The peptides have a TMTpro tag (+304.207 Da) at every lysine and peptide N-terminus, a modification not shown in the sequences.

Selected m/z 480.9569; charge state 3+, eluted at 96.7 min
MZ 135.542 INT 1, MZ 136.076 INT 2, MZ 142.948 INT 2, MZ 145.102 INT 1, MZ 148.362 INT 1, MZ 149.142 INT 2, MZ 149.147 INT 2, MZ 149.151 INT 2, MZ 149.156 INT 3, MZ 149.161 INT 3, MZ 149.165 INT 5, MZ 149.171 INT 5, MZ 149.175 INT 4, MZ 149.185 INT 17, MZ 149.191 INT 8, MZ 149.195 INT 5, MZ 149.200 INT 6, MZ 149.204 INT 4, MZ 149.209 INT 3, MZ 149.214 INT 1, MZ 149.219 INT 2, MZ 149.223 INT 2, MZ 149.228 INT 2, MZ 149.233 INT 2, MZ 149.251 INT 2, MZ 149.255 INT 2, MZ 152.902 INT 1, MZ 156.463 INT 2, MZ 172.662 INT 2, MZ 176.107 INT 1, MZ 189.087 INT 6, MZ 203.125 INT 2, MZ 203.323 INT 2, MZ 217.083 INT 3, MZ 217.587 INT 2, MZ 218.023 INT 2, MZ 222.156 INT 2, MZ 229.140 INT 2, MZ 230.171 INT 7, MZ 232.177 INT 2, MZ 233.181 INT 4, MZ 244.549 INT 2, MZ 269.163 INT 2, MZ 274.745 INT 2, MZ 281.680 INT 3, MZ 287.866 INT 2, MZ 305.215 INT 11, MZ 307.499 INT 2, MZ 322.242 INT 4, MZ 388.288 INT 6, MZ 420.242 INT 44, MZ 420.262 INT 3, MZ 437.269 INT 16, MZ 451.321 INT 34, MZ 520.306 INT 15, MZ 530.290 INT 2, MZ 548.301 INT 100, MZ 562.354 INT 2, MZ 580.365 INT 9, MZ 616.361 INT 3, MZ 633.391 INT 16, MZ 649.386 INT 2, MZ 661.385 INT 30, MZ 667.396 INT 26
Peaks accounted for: 189.09 int(SE-CO), 217.08 int(SE), 281.68 y_2-H2O^2+, 305.22 tag ion, 420.24 b_1, 451.32 y_1, 520.31 a_2, 530.29 b_2-H2O, 548.30 b_2, 562.35 y_2-H2O, 580.37 y_2, 633.39 a_3, 649.39 y_3-H2O, 661.39 b_3, 667.40 y_3
Top candidate: DQILSEK
Certainty: good, 95%
Other possibilities: nothing close
PTMs: only the fixed ones
Calculated monoisotopic mass: 1439.8481 Da
Backbone bonds with an ion: 6 of 6
Protein's organism: Mus musculus
Neutral mass: 1439.849 Da

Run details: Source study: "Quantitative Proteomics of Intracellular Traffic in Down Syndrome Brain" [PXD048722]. Origin (species): Mus musculus. Recorded for this sample: strain: Ts65Dn x B6C3F1 offspring; material: cerebral cortex synaptic fraction; extract: Triton-insoluble synaptic fraction. Protein cleavage by trypsin. Acquisition was done on Orbitrap Fusion.